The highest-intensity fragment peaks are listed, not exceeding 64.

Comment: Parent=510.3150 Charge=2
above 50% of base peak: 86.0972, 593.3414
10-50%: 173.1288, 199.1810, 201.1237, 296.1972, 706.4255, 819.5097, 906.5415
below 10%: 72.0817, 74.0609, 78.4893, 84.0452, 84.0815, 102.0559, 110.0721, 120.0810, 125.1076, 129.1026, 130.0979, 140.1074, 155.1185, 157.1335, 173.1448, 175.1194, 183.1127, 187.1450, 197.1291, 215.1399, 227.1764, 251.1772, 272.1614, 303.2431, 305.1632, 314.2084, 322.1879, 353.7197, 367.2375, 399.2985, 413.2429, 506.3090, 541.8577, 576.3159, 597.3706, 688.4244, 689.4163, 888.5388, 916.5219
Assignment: LSLISK[+56.0262]FR
How sure: 0.90
Other possibilities: none
Elemental formula: C48H82N12O12 | Monoisotopic mass: 1018.6175 Da | Intensity explained: 87% | Observed mass: 1018.615 Da
Fragment annotation: 86.0972 = imm L/I | 593.3414 = y4 | 706.4255 = y5 | 819.5097 = y6 | 906.5415 = y7 | 296.1972 = b3-H2O | 201.1237 = b2 | 173.1288 = a2 | 199.1810 = int. LI-CO | 175.1194 = y1 | 506.3090 = y3 | 322.1879 = y2 | 314.2084 = b3 | 183.1127 = b2-H2O | 227.1764 = int. LI | 888.5388 = y7-H2O | 353.7197 = y5^2 | 305.1632 = y2-NH3 | 272.1614 = int. SK[+56.0262] | 120.0810 = imm F | 576.3159 = y4-NH3

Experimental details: The origin of the sample is Homo sapiens. The sample: strain: U2OS; material: cells (histone gel bands from total extract). The protease here was trypsin. The instrument was Q Exactive HF, and the fragmentation method was HCD.